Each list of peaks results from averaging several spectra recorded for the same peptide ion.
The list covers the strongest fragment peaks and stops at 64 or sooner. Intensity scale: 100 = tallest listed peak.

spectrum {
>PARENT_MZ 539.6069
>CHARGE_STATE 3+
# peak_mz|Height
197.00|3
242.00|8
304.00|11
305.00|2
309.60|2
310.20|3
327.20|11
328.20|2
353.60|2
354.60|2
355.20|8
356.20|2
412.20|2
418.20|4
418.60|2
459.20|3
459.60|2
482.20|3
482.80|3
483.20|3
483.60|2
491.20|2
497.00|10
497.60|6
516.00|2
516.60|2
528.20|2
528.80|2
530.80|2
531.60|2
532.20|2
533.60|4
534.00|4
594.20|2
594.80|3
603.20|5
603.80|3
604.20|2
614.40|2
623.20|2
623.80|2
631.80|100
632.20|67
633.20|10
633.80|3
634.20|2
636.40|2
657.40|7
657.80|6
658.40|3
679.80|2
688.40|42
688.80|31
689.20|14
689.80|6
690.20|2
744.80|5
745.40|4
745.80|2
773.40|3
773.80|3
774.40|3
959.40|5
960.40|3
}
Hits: {"AGLLGQLEEMRDER": "confident, 99%"}
Modified residues: none
Formula: C66H113N21O24S
Theoretical neutral mass: 1615.7988 Da
Backbone bonds with an ion: 7 of 13
Order taken from the database: Q6-L7, E8-D12, E13-R14
Explained peaks:
| m/z | ion |
|---|---|
| 304.00 | y2 +ER |
| 482.80 | y7^2 |
| 603.20 | y9^2 +QL |
| 631.80 | y10^2 +G |
| 688.40 | y11^2 +L |
| 744.80 | y12^2 +L |
| 497.00 | y12^3 |
| 773.40 | y13^2 +G |
| 242.00 | b3 +AGL |
| 355.20 | b4 +L |
| 412.20 | b5 +G |
| 327.20 | b7^2 +QL |
| 657.40 | b12^2 |
| 356.20 | b4 iso1 |

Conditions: Origin (species): Danio rerio. Fragmentation type: CID. Expect fragment mass errors of up to 0.5 m/z.